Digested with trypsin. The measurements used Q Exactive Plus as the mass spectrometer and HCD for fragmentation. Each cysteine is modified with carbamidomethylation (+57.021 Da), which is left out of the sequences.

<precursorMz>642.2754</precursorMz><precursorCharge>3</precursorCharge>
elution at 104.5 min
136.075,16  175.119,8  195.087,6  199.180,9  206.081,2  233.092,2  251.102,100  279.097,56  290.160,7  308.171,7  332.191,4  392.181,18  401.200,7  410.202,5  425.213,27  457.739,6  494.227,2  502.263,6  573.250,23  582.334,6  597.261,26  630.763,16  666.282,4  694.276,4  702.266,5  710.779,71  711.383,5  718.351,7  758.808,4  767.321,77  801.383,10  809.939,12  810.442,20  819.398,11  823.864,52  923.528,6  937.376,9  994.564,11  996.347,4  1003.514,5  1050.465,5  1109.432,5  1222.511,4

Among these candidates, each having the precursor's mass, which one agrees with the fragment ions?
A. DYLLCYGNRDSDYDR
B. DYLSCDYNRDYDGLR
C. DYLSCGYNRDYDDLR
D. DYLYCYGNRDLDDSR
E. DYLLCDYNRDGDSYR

E

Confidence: 0.99
Fragment annotation:
  175.119 y1
  425.213 y3
  597.261 y5
  573.250 y9++
  630.763 y10++
  710.779 y11++
  767.321 y12++
  823.864 y13++
  279.097 b2
  392.181 b3
  694.276 y6-H2O
  702.266 y11-NH3++
  758.808 y12-NH3++
  251.102 a2
  136.075 imm. Y
Further peaks fit a co-eluting peptide: HGLPPSETIAIVEHINAK [z=3] - b2 195.087, b3 308.171, y3 332.191, y5 582.334, b7 718.351, y7 810.442, b8 819.398, y8 923.528, y9 994.564, b10 1003.514